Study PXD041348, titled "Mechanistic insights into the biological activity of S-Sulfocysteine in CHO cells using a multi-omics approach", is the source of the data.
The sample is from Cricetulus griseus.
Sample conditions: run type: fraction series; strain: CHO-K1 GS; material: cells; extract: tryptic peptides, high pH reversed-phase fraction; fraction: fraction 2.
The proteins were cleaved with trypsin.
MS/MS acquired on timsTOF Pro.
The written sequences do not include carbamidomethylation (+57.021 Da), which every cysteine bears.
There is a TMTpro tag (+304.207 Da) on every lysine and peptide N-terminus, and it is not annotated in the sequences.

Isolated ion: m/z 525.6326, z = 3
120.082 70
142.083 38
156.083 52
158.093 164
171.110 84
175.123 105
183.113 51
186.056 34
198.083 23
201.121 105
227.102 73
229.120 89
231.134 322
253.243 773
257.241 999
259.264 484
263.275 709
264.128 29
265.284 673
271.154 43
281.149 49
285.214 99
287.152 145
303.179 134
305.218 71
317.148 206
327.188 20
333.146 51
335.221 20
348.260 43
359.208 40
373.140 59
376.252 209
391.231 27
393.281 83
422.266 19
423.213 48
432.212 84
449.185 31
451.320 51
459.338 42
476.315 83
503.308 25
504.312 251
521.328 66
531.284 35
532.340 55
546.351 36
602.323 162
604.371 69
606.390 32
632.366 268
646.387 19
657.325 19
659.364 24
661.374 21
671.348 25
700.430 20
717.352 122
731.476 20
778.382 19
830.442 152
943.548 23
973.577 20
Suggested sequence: AQQLLDAVEQR
ID confidence: 0.99
Modified residues: only the fixed ones
Calculated mass: 1573.8749 Da
Error: +0.7 ppm
Share of listed intensity explained: 22%
Bond coverage: 9 of 10
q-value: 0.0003
Precursor neutral mass: 1573.876 Da
Residues the ladder does not order: Q10-R11
Fragment matches:
303.18 y2
432.21 y3
531.28 y4
602.32 y5
717.35 y6
830.44 y7
376.25 b1
504.31 b2
632.37 b3
973.58 b6
158.09 y1-NH3
348.26 a1
476.32 a2
604.37 a3